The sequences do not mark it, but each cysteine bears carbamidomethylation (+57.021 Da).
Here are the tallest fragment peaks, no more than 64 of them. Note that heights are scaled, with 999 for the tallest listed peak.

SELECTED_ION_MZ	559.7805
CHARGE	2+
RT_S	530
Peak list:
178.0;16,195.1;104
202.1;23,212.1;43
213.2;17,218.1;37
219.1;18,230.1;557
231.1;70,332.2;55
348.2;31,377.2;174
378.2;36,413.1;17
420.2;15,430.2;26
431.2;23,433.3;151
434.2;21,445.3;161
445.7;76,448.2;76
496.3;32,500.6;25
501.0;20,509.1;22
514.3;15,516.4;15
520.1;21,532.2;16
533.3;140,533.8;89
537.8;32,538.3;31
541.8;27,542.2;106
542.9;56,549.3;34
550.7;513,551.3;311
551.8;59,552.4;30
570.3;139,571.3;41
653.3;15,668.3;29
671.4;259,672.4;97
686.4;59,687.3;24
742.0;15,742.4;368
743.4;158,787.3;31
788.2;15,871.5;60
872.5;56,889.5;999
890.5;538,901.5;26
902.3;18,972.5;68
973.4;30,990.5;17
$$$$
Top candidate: TQFATHTNAK
Est. probability: 99%
Mods: none; Chemical formula: C48H75N15O16; Calculated monoisotopic mass: 1117.5516 Da; Mass error: -4.6 ppm; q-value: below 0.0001; Taxon: Prymnesium parvum
Fragment assignments: a2 = 202.1 | b2-18 = 212.1 | y2 = 218.1 | b2 = 230.1 | y3 = 332.2 | b3 = 377.2 | b3 isotope = 378.2 | b4-18 = 430.2 | y4 = 433.3 | y4 isotope = 434.2 | y8^2 = 445.3 | b4 = 448.2 | b5-17 = 532.2 | b5 = 549.3 | parent-18^2 = 550.7 | y5 = 570.3 | y5 isotope = 571.3 | y6-18 = 653.3 | b6-18 = 668.3 | y6 = 671.4 | y6 isotope = 672.4 | b6 = 686.4 | b6 isotope = 687.3 | y7 = 742.4 | y7 isotope = 743.4 | b7 = 787.3 | b7 isotope = 788.2 | y8-18 = 871.5 | y8 = 889.5 | y8 isotope = 890.5 | b8 = 901.5 | b8 isotope = 902.3 | b9 = 972.5 | b9 isotope = 973.4

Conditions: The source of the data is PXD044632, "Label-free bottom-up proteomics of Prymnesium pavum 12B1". Sample source (organism): Prymnesium parvum. The sample: strain: 12B1; material: lyophilized cell pellet; extract: tryptic peptides (urea/SDS lysate). The proteins were cleaved with trypsin. MS2 spectra: CID, acquired on Orbitrap Fusion. Fragment tolerance: 0.5 m/z.